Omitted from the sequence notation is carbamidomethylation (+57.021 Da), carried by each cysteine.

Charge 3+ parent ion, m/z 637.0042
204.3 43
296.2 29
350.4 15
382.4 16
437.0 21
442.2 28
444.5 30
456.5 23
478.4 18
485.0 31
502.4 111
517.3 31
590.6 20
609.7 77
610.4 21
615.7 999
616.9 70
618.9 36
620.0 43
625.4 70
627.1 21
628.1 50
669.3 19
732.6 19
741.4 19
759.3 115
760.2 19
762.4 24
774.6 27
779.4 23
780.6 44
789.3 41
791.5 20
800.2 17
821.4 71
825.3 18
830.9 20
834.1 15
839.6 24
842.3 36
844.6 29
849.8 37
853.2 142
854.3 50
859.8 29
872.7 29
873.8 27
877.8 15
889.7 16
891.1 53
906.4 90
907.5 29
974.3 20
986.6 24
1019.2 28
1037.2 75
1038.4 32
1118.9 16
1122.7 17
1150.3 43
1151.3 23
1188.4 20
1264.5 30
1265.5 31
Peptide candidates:
* SRLVSM(+15.99)TDMLNKALEGK - high
Calculated mass: 1907.9809 Da
Share of listed intensity explained: 21%
Cleavages seen: 8 of 16
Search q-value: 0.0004
Observed mass: 1907.991 Da
Annotation: y2 (204.3), y8 2+ (437.0), y9 2+ (502.4), y5 (517.3), y11 2+ (610.4), y7 (759.3), y7 13C (760.2), b7 (791.5), b15 2+ (853.2), b8 (906.4), b8 13C (907.5), b11 (1264.5)

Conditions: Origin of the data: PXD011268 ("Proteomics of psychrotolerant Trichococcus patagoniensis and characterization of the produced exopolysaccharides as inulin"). Species of origin: Trichococcus patagoniensis. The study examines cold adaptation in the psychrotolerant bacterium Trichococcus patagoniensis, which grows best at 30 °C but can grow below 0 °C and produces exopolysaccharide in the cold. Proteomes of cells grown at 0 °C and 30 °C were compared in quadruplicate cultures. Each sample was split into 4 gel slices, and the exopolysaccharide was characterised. Experimental condition: strain: DSM 18806T; material: cells; treatment: growth at 0 °C; extract: French press lysate, in-gel tryptic digest; fraction: gel slice c. Digest: trypsin. MS2 spectra: CID, acquired on LTQ Orbitrap. Expect fragment mass errors of up to 0.5 m/z.